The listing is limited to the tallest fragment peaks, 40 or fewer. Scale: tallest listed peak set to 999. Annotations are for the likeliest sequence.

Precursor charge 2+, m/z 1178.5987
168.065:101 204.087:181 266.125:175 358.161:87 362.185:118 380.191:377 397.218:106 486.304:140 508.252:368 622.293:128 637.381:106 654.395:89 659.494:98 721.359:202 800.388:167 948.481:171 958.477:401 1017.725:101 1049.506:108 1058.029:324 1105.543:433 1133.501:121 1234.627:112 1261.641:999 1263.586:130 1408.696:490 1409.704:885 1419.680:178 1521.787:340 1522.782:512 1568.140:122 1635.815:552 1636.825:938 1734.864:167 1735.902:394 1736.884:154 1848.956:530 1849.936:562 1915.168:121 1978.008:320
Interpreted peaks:
internal HQ 266.125
b3-H2O 362.185
b3 380.191
y4 486.304
b4 508.252
b5 622.293
y6 654.395
b6 721.359
b8 948.481
y9 958.477
y10 1105.543
b11-NH3 1234.627
y12 1261.641
y13 1408.696
y14 1521.787
y14+i 1522.782
y15 1635.815
y15+i 1636.825
y17 1848.956
First choice: LEHQNVNLFGVFSC(+57.02)GPAPLTR
Certainty: 99%
Mass error: +1.5 ppm
Intensity explained: 61%
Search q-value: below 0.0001
Protein match: DUOX (MEDL_49121, A0A8S3TS27)
Species: Mytilus edulis
Precursor neutral mass: 2355.183 Da
Residues the ladder does not order: L1-H3, G10-V11, S13-G15, P16-A17, P18-R21

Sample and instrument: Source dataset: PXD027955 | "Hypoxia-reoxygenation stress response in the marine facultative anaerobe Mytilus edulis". The origin of the sample is Mytilus edulis. Protease for the digest: trypsin. Instrument | Q Exactive.